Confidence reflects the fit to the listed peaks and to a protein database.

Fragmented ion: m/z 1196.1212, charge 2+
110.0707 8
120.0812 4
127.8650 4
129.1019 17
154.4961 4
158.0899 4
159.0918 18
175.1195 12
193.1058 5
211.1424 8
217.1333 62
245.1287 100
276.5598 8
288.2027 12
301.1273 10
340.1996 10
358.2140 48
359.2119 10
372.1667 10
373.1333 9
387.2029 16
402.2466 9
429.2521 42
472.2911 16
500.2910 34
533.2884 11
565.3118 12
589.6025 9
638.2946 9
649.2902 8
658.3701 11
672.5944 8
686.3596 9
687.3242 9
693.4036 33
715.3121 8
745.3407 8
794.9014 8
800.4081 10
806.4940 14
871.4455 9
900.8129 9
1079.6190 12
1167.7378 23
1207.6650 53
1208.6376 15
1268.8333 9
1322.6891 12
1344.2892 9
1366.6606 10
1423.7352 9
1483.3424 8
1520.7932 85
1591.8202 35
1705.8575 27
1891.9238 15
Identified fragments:
- 120.0812: imm F
- 158.0899: y1-NH3+
- 159.0918: imm W
- 175.1195: y1+
- 217.1333: a2+
- 245.1287: b2+
- 288.2027: y2+
- 301.1273: internal WN
- 340.1996: b3-H2O+
- 358.2140: b3+
- 372.1667: internal AWN
- 402.2466: y3+
- 429.2521: b4+
- 472.2911: a5+
- 500.2910: b5+
- 565.3118: y4+
- 658.3701: a6+
- 686.3596: b6+
- 693.4036: y5+
- 715.3121: internal PTDQC(cam)L
- 800.4081: b7+
- 806.4940: y6+
- 871.4455: b8+
- 1079.6190: y8+
- 1207.6650: y9+
- 1322.6891: y10+
- 1423.7352: y11+
- 1520.7932: y12+
- 1591.8202: y13+
- 1705.8575: y14+
- 1891.9238: y15+
Assignment: PFIAAWNAPTDQC(cam)LIKYNLR
Conf.: 99%
Formula: C110H167N29O29S
Monoisotopic mass: 2390.2205 Da
Explained intensity: 75%
Backbone bonds with an ion: 17 of 19
Measured neutral mass: 2390.228 Da
Residues whose order the peaks leave open: P1-F2, C13-L14

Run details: Recorded for this sample: run type: standard. Ions fragmented via HCD. These are synthetic peptides, not a digest.